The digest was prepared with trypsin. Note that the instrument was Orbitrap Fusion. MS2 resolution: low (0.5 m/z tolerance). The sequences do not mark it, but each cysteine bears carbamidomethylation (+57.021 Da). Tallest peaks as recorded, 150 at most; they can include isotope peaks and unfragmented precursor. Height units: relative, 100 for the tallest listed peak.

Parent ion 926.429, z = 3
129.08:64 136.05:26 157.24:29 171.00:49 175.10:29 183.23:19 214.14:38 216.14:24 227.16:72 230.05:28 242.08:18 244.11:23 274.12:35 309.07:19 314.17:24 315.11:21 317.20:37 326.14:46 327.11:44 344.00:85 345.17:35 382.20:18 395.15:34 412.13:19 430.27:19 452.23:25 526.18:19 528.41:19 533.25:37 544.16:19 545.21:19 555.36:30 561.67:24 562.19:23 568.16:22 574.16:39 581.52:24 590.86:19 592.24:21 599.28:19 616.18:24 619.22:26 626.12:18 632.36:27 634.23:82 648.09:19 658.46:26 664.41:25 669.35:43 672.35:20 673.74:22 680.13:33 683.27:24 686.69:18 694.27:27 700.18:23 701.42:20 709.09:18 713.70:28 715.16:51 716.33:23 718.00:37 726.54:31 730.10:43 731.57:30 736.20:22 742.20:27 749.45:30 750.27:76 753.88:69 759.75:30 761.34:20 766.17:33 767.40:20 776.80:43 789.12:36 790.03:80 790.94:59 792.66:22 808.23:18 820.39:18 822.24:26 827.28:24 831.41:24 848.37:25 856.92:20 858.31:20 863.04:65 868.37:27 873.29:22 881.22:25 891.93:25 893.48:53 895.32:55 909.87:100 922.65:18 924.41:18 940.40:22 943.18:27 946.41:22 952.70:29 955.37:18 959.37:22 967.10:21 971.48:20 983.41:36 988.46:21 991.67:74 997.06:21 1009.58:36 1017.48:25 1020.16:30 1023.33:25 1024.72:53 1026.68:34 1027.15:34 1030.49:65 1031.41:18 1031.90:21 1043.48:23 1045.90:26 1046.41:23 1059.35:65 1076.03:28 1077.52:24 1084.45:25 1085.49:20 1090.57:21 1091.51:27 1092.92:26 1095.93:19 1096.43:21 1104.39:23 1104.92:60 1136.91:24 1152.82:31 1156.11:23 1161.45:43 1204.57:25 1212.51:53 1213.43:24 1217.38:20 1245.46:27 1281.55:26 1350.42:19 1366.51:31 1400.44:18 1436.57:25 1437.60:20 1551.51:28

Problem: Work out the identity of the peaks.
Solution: 317.20 [y3 +GLK], 533.25 [y5 +SE], 808.23 [y7 +CD], 955.37 [y8 +F], 1084.45 [y9 +E], 1212.51 [y10 +Q], 1436.57 [y12 +SH], 983.41 [y17²⁺], 1026.68 [y18²⁺ +S], 1076.03 [y19²⁺ +V], 718.00 [y19³⁺], 1104.92 [y20²⁺ +G], 1161.45 [y21²⁺ +L], 1281.55 [y23²⁺ +QI], 216.14 [b2 +NT], 344.00 [b3 +Q], 726.54 [b7], 715.16 [b14²⁺], 129.08 [y1-H2O], 1085.49 [y9 iso1], 1213.43 [y10 iso1], 1437.60 [y12 iso1]

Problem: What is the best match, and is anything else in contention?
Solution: NTQILGVSADDINSHQEFCDSEGLK (prob. 99%)

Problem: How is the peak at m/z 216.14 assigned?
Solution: The ion b2 gives the peak at m/z 216.14; it corresponds to the first 2 residues (NT), charge 1+.

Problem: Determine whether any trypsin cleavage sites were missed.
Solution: Count: 0.

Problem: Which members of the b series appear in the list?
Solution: b2, b3, b7 and b14.

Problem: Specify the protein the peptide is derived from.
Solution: thioredoxin-dependent peroxiredoxin (Tery_2703, Q111D2), residues 97 to 121.